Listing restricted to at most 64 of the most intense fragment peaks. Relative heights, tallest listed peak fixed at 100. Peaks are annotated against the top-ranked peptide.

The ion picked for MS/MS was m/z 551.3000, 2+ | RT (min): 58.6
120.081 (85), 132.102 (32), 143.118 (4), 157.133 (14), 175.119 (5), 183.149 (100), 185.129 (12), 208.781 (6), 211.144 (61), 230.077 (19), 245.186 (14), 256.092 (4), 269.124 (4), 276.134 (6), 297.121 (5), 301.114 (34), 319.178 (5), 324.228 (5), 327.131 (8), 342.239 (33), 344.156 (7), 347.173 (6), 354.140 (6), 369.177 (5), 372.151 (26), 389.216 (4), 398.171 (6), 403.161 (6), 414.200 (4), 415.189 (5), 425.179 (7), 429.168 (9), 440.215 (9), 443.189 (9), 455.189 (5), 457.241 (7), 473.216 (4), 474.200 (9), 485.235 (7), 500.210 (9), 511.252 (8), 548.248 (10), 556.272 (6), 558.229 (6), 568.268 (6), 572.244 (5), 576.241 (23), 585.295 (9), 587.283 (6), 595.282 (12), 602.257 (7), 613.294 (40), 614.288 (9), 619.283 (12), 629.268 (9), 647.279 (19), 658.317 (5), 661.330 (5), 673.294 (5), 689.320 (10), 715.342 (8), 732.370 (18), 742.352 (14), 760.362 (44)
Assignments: 132.102: y1; 245.186: y2; 342.239: y3; 185.129: b2; 414.200: b4; 485.235: b5; 556.272: b6; 613.294: b7; 760.362: b8; 324.228: y3-H2O; 595.282: b7-H2O; 742.352: b8-H2O; 157.133: a2; 457.241: a5; 585.295: a7; 732.370: a8; 276.134: internal AGF; 301.114: internal AD(cam)G; 347.173: internal AAGF; 372.151: internal AD(cam)GA; 120.081: immonium F
Hits: {"IAD(cam)GAAGFPIL": "70%"}
Neutral mass: 1100.585 Da

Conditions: Species of origin: Megalocytivirus sp. Experimental condition: strain: FD201807; material: purified virions; genome: OQ475017. The digestion used trypsin. Which instrument and fragmentation? Q Exactive HF and HCD.